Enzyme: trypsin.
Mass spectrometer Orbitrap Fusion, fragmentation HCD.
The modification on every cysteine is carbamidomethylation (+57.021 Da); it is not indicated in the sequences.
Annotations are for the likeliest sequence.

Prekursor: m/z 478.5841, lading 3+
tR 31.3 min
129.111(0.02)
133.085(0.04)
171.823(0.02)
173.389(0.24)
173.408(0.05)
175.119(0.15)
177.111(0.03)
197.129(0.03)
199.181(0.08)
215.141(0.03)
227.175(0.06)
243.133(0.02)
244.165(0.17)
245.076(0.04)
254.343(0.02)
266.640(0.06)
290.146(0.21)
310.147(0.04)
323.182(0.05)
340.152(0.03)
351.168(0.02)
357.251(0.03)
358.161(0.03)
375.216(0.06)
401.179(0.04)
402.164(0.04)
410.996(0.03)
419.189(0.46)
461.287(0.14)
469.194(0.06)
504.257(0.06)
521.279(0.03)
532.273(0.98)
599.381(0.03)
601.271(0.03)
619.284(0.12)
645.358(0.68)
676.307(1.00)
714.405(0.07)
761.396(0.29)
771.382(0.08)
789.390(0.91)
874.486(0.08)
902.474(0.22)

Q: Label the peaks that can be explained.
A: 175.119 is y1, 290.146 is y2, 419.189 is y3, 532.273 is y4, 266.640 is y4++, 645.358 is y5, 323.182 is y5++, 375.216 is b3, 504.257 is b4, 619.284 is b5, 310.147 is b5++, 676.307 is b6, 789.390 is b7, 902.474 is b8, 401.179 is y3-H2O, 402.164 is y3-NH3, 601.271 is b5-H2O, 771.382 is b7-H2O, 129.111 is a1, 761.396 is a7, 199.181 is internal LL-CO, 215.141 is internal LE-CO, 227.175 is internal LL, 243.133 is internal LE, 245.076 is internal ED, 340.152 is internal LED-H2O, 358.161 is internal LED

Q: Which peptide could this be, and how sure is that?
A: RAFEDGLLLEDR 0.99